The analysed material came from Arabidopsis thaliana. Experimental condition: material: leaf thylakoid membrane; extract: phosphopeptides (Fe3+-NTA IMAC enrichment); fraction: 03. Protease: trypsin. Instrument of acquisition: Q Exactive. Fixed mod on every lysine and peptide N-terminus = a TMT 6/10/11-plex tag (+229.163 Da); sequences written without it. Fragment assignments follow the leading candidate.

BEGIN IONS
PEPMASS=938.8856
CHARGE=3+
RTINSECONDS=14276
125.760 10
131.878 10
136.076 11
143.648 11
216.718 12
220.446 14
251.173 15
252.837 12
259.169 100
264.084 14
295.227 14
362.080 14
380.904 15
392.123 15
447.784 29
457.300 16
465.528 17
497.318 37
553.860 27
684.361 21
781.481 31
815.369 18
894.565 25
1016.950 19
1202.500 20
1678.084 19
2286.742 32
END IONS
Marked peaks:
136.076: Imm-Y
457.300: b2
781.481: b5
815.369: y7
894.565: b6
Likeliest peptide: NIPINLVLAVVAEVVLLGGAEYYR
Confidence in the match: low, 60%
Other contenders: none in contention
Observed mass: 2813.635 Da